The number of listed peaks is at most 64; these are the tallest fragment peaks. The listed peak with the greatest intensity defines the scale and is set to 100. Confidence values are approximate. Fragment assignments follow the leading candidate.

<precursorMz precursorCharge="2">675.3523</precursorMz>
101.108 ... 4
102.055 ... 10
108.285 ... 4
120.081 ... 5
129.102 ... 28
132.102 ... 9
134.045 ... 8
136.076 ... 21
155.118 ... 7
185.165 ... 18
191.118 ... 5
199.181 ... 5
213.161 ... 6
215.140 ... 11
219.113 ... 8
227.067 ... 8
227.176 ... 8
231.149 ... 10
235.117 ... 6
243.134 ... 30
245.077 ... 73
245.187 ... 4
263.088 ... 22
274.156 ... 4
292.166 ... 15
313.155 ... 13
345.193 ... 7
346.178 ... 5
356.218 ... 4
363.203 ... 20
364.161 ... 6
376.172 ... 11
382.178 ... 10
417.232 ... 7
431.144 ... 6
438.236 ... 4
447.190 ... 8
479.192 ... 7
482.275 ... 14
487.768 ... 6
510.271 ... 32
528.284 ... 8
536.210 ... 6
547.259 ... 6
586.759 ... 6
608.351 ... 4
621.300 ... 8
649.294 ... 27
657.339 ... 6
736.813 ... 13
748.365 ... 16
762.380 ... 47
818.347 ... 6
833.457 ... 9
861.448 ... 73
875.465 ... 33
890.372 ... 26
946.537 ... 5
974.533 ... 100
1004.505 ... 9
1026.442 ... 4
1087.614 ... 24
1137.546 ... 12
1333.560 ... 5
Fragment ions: b9 = 974.533 | y2-18 = 245.077 | b8 = 861.448 | internal PHEDGL = 649.294 | b10 = 1087.614 | y2 = 263.088 | a2 = 185.165 | b7 = 748.365 | y10 = 1137.546 | y3 = 376.172 | imm(E) = 102.055 | a8 = 833.457 | y1 = 134.045 | internal PHED = 479.192 | internal PHE = 364.161 | b9^2 = 487.768 | b2 = 213.161 | internal PHEDG = 536.210 | a9 = 946.537 | b6^2 = 346.178 | internal LLE = 356.218
Candidate peptides: {"VIPHEDGLLLED": "50%", "VIPHEDGILLED": "50%"}

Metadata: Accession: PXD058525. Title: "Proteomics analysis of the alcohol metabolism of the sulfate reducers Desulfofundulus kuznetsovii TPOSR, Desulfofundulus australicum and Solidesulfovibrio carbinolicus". Sample details: organism: Desulfofundulus kuznetsovii; strain: TPOSR; material: cells; genotype: wild type; treatment: electron donor: butanol; dose: 5 mM; medium: sulfate basal medium with cobalt and vitamin B12; time: mid-exponential phase; setting: 55 °C. The digest was prepared with trypsin. MS instrument: Orbitrap Exploris 480 | fragmentation: HCD.